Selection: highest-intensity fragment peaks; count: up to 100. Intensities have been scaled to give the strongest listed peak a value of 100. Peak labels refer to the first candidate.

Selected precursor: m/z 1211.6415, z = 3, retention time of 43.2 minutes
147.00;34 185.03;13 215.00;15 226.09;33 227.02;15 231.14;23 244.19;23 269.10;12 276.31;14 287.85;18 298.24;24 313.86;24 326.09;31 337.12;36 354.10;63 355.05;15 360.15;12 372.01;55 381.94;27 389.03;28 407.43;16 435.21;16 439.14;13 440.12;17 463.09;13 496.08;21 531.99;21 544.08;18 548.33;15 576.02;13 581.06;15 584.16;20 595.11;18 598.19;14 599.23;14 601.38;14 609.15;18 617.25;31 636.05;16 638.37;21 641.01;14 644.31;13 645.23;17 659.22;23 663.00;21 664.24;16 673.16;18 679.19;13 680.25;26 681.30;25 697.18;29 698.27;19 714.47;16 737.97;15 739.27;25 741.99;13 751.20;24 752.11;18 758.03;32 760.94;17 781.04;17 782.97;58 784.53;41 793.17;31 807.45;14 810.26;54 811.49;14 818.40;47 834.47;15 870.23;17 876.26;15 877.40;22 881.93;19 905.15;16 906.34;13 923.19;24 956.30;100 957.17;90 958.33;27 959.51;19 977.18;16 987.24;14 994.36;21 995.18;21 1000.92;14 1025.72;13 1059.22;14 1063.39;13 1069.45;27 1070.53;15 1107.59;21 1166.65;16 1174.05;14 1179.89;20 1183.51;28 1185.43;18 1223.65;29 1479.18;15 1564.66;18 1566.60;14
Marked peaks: 147.00 is y1+; 372.01 is b3+; 389.03 is y3+; 581.06 is b5-NH3+; 598.19 is b5+; 679.19 is b6-H2O+; 697.18 is b6+; 782.97 is y15++; 810.26 is b7+; 818.40 is y16++; 956.30 is y9+; 994.36 is b9+; 1069.45 is y10+; 1070.53 is y10+ M+1; 1183.51 is y11+; 1564.66 is y15+
Best candidate: ENQPEVLLADIMTTELVTAPNGINLPTANAILEK
Certainty: 90%
Other candidates: none
Mods: none
Calculated mass: 3631.9019 Da
Explained intensity: 25%
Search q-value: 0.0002
Residues whose order the peaks leave open: E1-Q3, P4-E5, L8-A9, D10-T18, P20-I23, P26-I31, L32-E33

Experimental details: The study's record names Drosophila melanogaster and Homo sapiens. Conditions of this sample: strain: S2. Enzyme: trypsin. Acquisition instrument: Orbitrap Fusion. Fragment m/z values are accurate only to about 0.5.